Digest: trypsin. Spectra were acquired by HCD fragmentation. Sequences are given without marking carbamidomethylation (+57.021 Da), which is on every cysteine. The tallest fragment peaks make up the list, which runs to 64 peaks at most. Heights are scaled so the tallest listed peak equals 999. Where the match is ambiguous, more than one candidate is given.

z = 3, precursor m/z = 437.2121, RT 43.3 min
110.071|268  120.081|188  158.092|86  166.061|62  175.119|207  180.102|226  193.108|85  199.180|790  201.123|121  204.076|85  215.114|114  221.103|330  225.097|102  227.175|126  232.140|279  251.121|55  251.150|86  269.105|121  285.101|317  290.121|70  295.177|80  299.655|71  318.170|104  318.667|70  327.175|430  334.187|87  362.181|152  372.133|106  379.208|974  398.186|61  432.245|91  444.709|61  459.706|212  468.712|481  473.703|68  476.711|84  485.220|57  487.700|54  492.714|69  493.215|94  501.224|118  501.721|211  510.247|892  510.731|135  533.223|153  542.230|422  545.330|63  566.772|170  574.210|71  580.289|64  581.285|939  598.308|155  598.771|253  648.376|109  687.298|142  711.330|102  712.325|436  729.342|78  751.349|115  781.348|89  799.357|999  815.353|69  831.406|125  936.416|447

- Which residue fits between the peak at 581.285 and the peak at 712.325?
  Observed difference: 131.040. Matching residue: methionine (M). Residue mass: 131.040.

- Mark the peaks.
  y1 (175.119); y2 (232.140); y3 (379.208); y4 (510.247); y5 (581.285); y6 (712.325); y7 (799.357); y8 (936.416); y8²⁺ (468.712); y9²⁺ (542.230); y10²⁺ (598.771); b2 (227.175); b5²⁺ (299.655); b6 (729.342); y1-NH3 (158.092); y2-NH3 (215.114); y3-NH3 (362.181); y7-H2O (781.348); y8-H2O²⁺ (459.706); y9-H2O²⁺ (533.223); y10-CH4SO²⁺ (566.772); b5-H2O (580.289); b6-H2O (711.330); a2 (199.180); internal HS (225.097); internal M[Oxidation]H (285.101); internal M[Oxidation]HS (372.133); internal IM[Oxidation]H (398.186); internal IM[Oxidation]HS (485.220); H immonium (110.071); F immonium (120.081)

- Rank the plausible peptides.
  LIM[Oxidation]HSMAMFGR
Assignment confidence: almost certain, 99%